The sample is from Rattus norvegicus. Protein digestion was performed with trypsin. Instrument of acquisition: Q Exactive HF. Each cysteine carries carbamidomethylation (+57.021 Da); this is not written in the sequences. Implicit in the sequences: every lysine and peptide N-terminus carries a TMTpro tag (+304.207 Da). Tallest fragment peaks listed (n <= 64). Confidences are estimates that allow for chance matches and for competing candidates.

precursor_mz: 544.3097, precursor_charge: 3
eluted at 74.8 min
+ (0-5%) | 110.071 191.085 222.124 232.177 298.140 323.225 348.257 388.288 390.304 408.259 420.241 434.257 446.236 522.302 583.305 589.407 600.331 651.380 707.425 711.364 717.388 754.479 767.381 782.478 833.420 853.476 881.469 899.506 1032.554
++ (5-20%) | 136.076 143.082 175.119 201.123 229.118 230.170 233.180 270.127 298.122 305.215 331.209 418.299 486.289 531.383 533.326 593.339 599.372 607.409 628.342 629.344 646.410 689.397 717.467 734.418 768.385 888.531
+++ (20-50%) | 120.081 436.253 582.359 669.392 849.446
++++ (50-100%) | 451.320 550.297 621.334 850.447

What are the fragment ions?
451.320 -> y1, 582.359 -> y2, 669.392 -> y3, 782.478 -> y4, 436.253 -> b1, 550.297 -> b2, 621.334 -> b3, 734.418 -> b4, 849.446 -> b5, 651.380 -> y3-18, 717.388 -> b4-17, 408.259 -> a1, 522.302 -> a2, 593.339 -> a3, 201.123 -> int. LS, 229.118 -> int. LD, 305.215 -> intact tag

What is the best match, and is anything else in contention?
1. MNALDLSMK (prob. 0.99)

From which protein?
Heme oxygenase 2 (Hmox2, P23711), residues 205 to 213.

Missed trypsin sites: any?
There are none.

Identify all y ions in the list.
y1, y2, y3 and y4.

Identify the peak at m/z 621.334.
At m/z 621.334 the ion is b3, which denotes the first 3 residues (MNA), charge 1+.